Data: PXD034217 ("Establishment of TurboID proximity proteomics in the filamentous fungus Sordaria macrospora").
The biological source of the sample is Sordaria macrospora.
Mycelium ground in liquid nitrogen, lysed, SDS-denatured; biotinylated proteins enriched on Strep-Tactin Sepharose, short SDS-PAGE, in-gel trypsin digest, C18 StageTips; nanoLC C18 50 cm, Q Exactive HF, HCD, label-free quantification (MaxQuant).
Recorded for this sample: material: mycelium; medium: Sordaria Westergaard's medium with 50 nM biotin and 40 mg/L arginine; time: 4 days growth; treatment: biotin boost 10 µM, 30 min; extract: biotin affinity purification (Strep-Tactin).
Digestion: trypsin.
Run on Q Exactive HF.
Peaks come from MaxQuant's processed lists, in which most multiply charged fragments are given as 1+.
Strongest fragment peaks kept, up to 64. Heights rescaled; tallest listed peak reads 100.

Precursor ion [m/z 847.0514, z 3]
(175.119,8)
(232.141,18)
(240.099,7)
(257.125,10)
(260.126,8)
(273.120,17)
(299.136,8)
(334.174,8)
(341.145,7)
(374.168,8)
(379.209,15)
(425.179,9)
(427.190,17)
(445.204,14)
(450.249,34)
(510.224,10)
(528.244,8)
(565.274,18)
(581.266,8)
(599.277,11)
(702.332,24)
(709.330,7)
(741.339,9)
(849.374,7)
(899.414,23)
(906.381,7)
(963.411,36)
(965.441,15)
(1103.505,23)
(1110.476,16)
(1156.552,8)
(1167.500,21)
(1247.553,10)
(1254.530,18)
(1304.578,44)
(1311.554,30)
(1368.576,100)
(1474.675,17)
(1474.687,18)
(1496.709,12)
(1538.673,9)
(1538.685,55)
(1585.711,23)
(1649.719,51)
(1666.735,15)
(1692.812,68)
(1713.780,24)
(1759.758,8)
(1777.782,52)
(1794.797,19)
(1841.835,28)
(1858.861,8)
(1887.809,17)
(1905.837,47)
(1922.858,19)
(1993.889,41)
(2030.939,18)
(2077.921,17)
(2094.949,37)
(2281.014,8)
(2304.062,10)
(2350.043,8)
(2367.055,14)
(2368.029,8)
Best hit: TASGQTAQQQGLGGSGFGGM(+15.99)HDAFGR
How sure: confident
Alternatives: n/a
Molecular formula: C104H159N35O38S
Bond coverage: 23 of 25
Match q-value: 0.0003
Taxon: Sordaria macrospora
Observed mass: 2538.132 Da
Stretches of unproven order: T1-A2, G4-Q5
Marked peaks:
(175.119,8) (y1)
(232.141,18) (y2)
(240.099,7) (unknown)
(257.125,10) (QQ internal)
(260.126,8) (b3)
(273.120,17) (SGQ internal)
(299.136,8) (b4-H2O)
(334.174,8) (unknown)
(341.145,7) (unknown)
(374.168,8) (SGQT internal)
(379.209,15) (y3)
(425.179,9) (unknown)
(427.190,17) (b5-H2O)
(445.204,14) (b5)
(450.249,34) (y4)
(510.224,10) (unknown)
(528.244,8) (b6-H2O)
(565.274,18) (y5)
(581.266,8) (unknown)
(599.277,11) (b7-H2O)
(702.332,24) (y6)
(709.330,7) (y15-CH4SO 2+)
(741.339,9) (y15 2+)
(849.374,7) (y7)
(899.414,23) (y9-CH4SO)
(906.381,7) (y8)
(963.411,36) (y9)
(965.441,15) (unknown)
(1103.505,23) (y22-NH3 2+)
(1110.476,16) (y10)
(1156.552,8) (unknown)
(1167.500,21) (y11)
(1247.553,10) (y13-CH4SO)
(1254.530,18) (y12)
(1304.578,44) (y14-CH4SO)
(1311.554,30) (y13)
(1368.576,100) (y14)
(1474.675,17) (unknown)
(1474.687,18) (y16-CH4SO)
(1496.709,12) (unknown)
(1538.673,9) (unknown)
(1538.685,55) (y16)
(1585.711,23) (unknown)
(1649.719,51) (y17-NH3)
(1666.735,15) (y17)
(1692.812,68) (unknown)
(1713.780,24) (unknown)
(1759.758,8) (unknown)
(1777.782,52) (y18-NH3)
(1794.797,19) (y18)
(1841.835,28) (unknown)
(1858.861,8) (y19-CH4SO)
(1887.809,17) (unknown)
(1905.837,47) (y19-NH3)
(1922.858,19) (y19)
(1993.889,41) (y20)
(2030.939,18) (y21-CH4SO)
(2077.921,17) (y21-NH3)
(2094.949,37) (y21)
(2281.014,8) (unknown)
(2304.062,10) (unknown)
(2350.043,8) (y24-NH3)
(2367.055,14) (y24)
(2368.029,8) (unknown)